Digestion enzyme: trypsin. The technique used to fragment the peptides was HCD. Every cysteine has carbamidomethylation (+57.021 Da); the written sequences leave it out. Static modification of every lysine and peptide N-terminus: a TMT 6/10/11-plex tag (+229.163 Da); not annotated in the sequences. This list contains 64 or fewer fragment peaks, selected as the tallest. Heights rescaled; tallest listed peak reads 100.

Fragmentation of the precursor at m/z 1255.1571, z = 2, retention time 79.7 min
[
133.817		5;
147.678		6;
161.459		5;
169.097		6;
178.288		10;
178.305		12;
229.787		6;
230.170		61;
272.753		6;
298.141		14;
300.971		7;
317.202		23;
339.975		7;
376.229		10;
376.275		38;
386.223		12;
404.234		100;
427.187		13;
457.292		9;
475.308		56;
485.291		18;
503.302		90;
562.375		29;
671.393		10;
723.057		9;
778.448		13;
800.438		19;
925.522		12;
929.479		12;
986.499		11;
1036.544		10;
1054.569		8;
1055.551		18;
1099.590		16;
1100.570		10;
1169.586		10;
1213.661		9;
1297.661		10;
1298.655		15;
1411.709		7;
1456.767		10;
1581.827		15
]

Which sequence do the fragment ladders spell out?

With a charge of 2+, the precursor at m/z 1255.1571 amounts to 2508.300 Da as a neutral molecule.

y series | from C-terminus | start H2O + H+ (19.018):
y1 376.275: +357.257 = K(+229.16)
y3 562.375: +186.100 = a gap (could be S + V, in either order)
y5 778.448: +216.073 = a gap (could be D + T, or E + S, in either order)
y6 925.522: +147.074 = F
y7 1054.569: +129.047 = E
y8 1169.586: +115.017 = D
y9 1297.661: +128.075 = Q
The gap from the last y ion to the whole peptide (MH+) is 1211.65, which corresponds to a gap, not read here

b fragments, read from the N-terminus, starting with one proton (1.007):
b1 317.202: +316.195 = S with the terminal +229.16
b2 404.234: +87.032 = S
b3 503.302: +99.068 = V
b5 671.393: +168.091 = a gap (could be A + P, in either order)
b6 800.438: +129.045 = E
b7 929.479: +129.041 = E
b8 986.499: +57.020 = G
b9 1099.590: +113.091 = L/I

Across the two ladders, b 1099.590 to the complement of y 1297.661: 113.06 = L/I

Combined: SSV<168.091>EEGLLQDEF<216.073><186.100>K. These steps give only the mass of each gap. Mass does not tell L from I, so L stands for either.

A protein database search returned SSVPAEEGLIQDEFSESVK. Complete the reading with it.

PA weighs 168.090, for the gap of 168.091.
SE weighs 216.075, for the gap of 216.073.
SV weighs 186.100, for the gap of 186.100.
Total: 2508.300 Da calculated, 2508.300 Da from the precursor.

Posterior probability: 99%
Annotated peaks: 376.275 y1, 562.375 y3, 778.448 y5, 925.522 y6, 1054.569 y7, 1169.586 y8, 1297.661 y9, 317.202 b1, 404.234 b2, 503.302 b3, 671.393 b5, 800.438 b6, 929.479 b7, 986.499 b8, 1099.590 b9, 1036.544 y7-H2O, 386.223 b2-H2O, 485.291 b3-H2O, 475.308 a3, 169.097 int. PA, 298.141 int. PAE, 230.170 cleaved tag, 1298.655 y9 13C